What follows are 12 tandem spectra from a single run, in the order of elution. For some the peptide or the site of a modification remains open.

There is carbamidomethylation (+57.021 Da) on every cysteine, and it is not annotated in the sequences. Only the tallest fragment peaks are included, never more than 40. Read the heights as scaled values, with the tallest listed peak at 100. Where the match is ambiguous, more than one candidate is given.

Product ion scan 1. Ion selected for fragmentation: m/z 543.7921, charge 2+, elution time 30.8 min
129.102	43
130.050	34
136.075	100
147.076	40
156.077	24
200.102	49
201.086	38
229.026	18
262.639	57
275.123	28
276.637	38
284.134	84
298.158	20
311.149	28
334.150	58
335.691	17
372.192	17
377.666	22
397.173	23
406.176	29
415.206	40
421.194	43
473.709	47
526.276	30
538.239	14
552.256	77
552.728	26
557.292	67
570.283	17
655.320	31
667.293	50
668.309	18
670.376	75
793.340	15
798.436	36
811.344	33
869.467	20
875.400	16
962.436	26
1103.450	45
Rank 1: KEVEAIQAQA [fairly high, 90%]
Mods: none | Precursor mass error: -1.9 ppm | Explained intensity: 20%
Marked peaks: 557.29 is b5; 670.38 is b6; 335.69 is b6^2+; 798.44 is b7; 869.47 is b8; 200.10 is y2-18; 201.09 is y2-17

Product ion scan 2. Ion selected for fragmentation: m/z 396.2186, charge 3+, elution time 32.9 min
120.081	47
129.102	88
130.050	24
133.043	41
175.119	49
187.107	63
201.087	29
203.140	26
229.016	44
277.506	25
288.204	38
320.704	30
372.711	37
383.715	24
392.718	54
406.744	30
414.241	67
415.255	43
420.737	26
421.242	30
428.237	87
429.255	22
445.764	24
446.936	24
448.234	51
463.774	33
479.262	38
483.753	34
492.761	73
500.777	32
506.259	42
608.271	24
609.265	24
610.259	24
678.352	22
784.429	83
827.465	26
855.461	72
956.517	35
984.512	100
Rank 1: KRQELEAELA [fairly high, 90%]
Mods: none | Precursor mass error: -1.2 ppm | Explained intensity: 35%
Marked peaks: 203.14 is y2; 784.43 is b6; 392.72 is b6^2+; 855.46 is b7; 428.24 is b7^2+; 984.51 is b8; 492.76 is b8^2+; 383.72 is b6-18^2+; 483.75 is b8-18^2+; 956.52 is a8

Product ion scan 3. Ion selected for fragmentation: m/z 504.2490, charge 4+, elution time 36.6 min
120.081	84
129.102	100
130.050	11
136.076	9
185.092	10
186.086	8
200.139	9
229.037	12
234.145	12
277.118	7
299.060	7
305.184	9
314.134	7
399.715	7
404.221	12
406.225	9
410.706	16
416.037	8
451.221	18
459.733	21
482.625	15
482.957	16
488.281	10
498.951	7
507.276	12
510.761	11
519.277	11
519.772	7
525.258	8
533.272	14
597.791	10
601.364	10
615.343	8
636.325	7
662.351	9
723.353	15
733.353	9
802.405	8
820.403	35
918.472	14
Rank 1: KEKFEAGQFEPSETTAKS [high, 99%]
Mods: none | Precursor mass error: -1.1 ppm | Explained intensity: 55%
Marked peaks: 234.15 is y2; 305.18 is y3; 406.23 is y4; 507.28 is y5; 636.33 is y6; 723.35 is y7; 820.40 is y8; 410.71 is y8^2+; 662.35 is b5; 918.47 is b8; 459.73 is b8^2+; 533.27 is b9^2+; 597.79 is b10^2+; 802.41 is y8-18; 451.22 is b8-17^2+; 185.09 is PS internal; 186.09 is GQ internal; 200.14 is AK internal; 277.12 is FE internal; 314.13 is EPS internal; 120.08 is imm(F)

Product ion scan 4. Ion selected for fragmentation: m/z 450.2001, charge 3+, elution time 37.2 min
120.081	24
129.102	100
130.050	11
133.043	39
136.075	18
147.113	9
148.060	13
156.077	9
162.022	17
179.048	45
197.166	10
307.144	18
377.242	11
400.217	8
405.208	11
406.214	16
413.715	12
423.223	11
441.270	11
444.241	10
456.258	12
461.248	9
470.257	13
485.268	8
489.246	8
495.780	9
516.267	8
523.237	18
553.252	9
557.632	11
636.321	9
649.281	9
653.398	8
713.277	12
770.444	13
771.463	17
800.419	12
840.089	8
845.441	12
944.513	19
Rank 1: KSCFLCM[Oxidation]VCK [high, 99%]
Mods: oxidation on M7 | Precursor mass error: -1.7 ppm | Explained intensity: 42%
Marked peaks: 147.11 is y1; 307.14 is y2; 406.21 is y3; 553.25 is y4; 713.28 is y5; 523.24 is b4; 636.32 is b5; 129.10 is y1-18; 649.28 is y5-64; 120.08 is imm(F); 133.04 is imm(C(cam))

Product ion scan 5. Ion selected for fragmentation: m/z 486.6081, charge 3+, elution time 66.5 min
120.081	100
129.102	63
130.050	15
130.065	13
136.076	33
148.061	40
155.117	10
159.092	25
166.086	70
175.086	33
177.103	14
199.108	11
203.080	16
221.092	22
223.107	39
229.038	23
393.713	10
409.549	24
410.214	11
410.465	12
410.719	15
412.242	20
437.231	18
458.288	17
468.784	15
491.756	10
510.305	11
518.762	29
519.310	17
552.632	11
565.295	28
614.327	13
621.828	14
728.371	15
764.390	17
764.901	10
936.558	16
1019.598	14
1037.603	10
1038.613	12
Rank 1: KPRDLNVLTPTGF [fairly high, 90%]
Mods: none | Precursor mass error: -0.9 ppm | Explained intensity: 36%
Marked peaks: 166.09 is y1; 223.11 is y2; 412.24 is b7^2+; 936.56 is b8; 468.78 is b8^2+; 1037.60 is b9; 519.31 is b9^2+; 1019.60 is b9-18; 510.31 is b9-18^2+; 120.08 is imm(F); 1038.61 is b9 isotope

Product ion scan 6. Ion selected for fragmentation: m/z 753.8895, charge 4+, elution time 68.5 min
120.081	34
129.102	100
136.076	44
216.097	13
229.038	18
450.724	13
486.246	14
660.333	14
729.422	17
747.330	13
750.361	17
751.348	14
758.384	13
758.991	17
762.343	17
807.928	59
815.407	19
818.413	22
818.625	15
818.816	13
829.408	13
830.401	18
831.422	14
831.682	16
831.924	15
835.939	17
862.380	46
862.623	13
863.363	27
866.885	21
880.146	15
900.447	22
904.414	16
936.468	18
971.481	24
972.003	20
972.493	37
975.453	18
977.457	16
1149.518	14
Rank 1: KDAETAAAAAAVAAADPRGASSSSGVVVQVRE [low, 60%]
Marked peaks: 729.42 is y6; 807.93 is y16^2+; 936.47 is y19^2+; 972.00 is y20^2+; 829.41 is b9; 900.45 is b10; 450.72 is b10^2+; 971.48 is b11; 486.25 is b11^2+; 216.10 is GAS internal

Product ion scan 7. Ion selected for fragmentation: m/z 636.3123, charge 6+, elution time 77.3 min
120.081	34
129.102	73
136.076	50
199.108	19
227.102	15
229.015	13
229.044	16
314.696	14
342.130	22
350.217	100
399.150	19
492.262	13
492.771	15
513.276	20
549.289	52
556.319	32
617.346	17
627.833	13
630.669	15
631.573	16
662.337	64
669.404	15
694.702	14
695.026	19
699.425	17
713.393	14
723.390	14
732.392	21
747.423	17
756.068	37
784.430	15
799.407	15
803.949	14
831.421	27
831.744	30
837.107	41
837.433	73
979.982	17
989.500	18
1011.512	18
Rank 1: KSKIEDYFPEFARYTTPEDATPEPGEDPRVTRA [low, 60%]
Marked peaks: 699.43 is y6; 350.22 is y6^2+; 549.29 is y10^2+; 662.34 is y12^2+; 1011.51 is b8; 199.11 is b2-17; 979.98 is b16-18^2+; 342.13 is PED internal; 399.15 is PGED internal; 120.08 is imm(F); 136.08 is imm(Y)

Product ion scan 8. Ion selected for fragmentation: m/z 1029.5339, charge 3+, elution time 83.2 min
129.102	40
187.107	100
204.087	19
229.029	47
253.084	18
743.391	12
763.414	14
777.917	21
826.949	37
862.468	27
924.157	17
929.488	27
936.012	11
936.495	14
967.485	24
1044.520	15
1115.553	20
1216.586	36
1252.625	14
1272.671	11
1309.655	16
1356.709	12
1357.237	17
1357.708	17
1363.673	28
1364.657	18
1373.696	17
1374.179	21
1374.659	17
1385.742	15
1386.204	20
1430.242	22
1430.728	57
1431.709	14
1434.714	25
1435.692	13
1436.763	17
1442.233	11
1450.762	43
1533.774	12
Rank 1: KVLENAEGARTTPSVVAFTADGERLVGMPA [fairly high, 90%]
Mods: none | Precursor mass error: -2.2 ppm | Explained intensity: 51%
Marked peaks: 187.11 is y2; 929.49 is y9; 1044.52 is y10; 1115.55 is y11; 1216.59 is y12; 1363.67 is y13; 1434.71 is y14; 1533.77 is y15; 1373.70 is y27^2+; 1430.24 is y28^2+; 826.95 is b16^2+; 862.47 is b17^2+; 936.01 is b18^2+; 1356.71 is b26^2+; 1450.76 is b28^2+; 1364.66 is y27-18^2+; 1436.76 is b14-18; 1442.23 is b28-17^2+

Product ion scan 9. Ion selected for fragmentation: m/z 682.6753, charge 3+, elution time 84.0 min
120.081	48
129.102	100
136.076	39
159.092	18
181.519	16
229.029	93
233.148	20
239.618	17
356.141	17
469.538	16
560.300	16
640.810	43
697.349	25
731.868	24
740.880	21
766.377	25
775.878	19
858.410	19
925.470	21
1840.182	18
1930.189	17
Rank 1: KGETKAFYPEEISSM[Oxidation]VLT [fairly high, 90%]
Mods: oxidation on M15 | Precursor mass error: +0.7 ppm | Explained intensity: 44%
Marked peaks: 233.15 is y2; 925.47 is b8; 640.81 is b11^2+; 697.35 is b12^2+; 740.88 is b13^2+; 731.87 is b13-18^2+; 775.88 is b14-17^2+; 356.14 is PEE internal; 120.08 is imm(F); 136.08 is imm(Y)

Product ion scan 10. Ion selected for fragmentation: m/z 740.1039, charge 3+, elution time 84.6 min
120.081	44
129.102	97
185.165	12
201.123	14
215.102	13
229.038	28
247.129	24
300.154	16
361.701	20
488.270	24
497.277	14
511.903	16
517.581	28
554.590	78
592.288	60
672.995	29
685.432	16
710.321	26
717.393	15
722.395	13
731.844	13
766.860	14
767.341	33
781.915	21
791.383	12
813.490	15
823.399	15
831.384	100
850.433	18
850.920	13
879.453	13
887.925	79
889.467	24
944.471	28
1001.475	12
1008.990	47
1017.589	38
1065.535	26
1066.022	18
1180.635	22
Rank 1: KGNTALHIASLAGQAEVVKVLV [low, 60%]
Marked peaks: 722.40 is b7; 361.70 is b7^2+; 497.28 is b10^2+; 717.39 is b15^2+; 781.92 is b16^2+; 488.27 is b10-18^2+

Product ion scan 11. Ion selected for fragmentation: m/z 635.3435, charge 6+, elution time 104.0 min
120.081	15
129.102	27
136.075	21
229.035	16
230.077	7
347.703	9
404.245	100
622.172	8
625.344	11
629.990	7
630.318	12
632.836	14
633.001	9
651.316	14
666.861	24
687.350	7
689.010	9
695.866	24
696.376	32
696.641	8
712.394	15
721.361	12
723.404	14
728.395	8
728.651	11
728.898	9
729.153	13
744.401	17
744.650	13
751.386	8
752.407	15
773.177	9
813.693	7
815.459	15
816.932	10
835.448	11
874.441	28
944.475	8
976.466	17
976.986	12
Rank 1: KILQDYKSLQDIIAILGM[Oxidation]DELSEEDKLTVSRAR [fairly high, 90%]
Mods: oxidation on M18 | Precursor mass error: +1.0 ppm | Explained intensity: 35%
Marked peaks: 695.87 is y12^2+; 752.41 is y13^2+; 816.93 is y14^2+; 874.44 is y15^2+; 976.47 is y17^2+; 651.32 is y17^3+; 689.01 is y18^3+; 666.86 is b11^2+; 723.40 is b12^2+; 815.46 is b14^2+; 835.45 is b22^3+; 687.35 is y12-17^2+; 944.48 is y17-64^2+; 136.08 is imm(Y)

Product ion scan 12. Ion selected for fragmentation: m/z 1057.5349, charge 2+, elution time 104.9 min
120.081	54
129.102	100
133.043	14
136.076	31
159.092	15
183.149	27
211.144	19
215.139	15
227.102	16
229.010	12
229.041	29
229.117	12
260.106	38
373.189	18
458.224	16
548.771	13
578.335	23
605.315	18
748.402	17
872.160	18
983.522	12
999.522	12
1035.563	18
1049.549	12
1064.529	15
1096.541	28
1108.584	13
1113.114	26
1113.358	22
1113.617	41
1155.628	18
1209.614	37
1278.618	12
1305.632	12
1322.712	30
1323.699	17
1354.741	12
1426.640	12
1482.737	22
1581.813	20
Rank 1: KSVTQGFSFNILCVGETGIG [fairly high, 90%]
Mods: only the fixed ones | Precursor mass error: +1.8 ppm | Explained intensity: 32%
Marked peaks: 748.40 is b7; 1096.54 is b10; 548.77 is b10^2+; 1209.61 is b11; 605.32 is b11^2+; 1322.71 is b12; 1482.74 is b13; 1581.81 is b14; 458.22 is y5-18; 373.19 is LCV internal; 120.08 is imm(F); 133.04 is imm(C(cam))

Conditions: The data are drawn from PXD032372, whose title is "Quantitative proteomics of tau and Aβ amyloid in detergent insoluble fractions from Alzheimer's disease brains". The sample originates from Homo sapiens. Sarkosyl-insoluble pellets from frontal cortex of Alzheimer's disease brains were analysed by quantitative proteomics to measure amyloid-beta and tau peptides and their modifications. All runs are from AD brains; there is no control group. Experimental condition: material: frontal cortex; clinical group: Alzheimer's disease. The proteins underwent Lys-N digestion. Spectra were acquired by HCD fragmentation; the instrument was Orbitrap Eclipse.